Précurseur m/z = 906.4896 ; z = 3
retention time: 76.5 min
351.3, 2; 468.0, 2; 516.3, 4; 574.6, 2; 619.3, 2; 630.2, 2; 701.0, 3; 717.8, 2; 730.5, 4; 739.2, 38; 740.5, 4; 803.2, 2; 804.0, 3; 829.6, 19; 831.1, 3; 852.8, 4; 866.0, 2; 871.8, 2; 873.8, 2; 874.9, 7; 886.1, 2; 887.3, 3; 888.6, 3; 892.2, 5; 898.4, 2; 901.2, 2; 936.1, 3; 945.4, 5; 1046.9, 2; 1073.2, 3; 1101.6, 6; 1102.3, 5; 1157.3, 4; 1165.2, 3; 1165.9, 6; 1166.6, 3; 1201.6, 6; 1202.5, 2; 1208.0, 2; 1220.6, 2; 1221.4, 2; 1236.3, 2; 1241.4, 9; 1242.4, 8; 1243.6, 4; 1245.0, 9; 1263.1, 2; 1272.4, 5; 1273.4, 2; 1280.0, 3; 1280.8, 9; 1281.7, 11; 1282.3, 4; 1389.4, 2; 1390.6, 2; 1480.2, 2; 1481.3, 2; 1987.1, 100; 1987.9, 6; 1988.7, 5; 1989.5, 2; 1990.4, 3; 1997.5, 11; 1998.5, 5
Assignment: [TMT6plex]-SAQGGAQPSVEAPAPPRPTATQLTR 0.99
Calculated monoisotopic mass: 2716.4459 Da
Precursor mass error: +0.4 ppm
Matched intensity: 23%
Cleavages seen: 7 of 24
Termini: one end was not made by the enzyme
Assignments: b3 (516.3), y14++ (739.2), a8 (898.4), y18-H2O++ (936.1), y18++ (945.4), y21++ (1073.2), b22++ (1165.2), y23++ (1165.9), b11 (1241.4), b11 isotope (1242.4), b24++ (1272.4)

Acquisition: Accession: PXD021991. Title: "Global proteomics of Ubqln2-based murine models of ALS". Organisms in this study: Homo sapiens and Mus musculus. Urea lysis, reduction/alkylation, methanol-chloroform precipitation, LysC/trypsin digestion, TMT10-plex labelling, basic-pH reversed-phase fractionation (12 fractions), nanoLC C18 with SPS-MS3 on an Orbitrap Fusion. Sample details: material: hippocampus; tmt channels: Ubqln2 knockout and wild type littermates mixed; method: TMT10-plex SPS-MS3, Orbitrap Fusion; fraction: 10. Digestion protease: trypsin. Peptide fragmentation: CID. The fragment scans are low resolution (about ±0.5 m/z).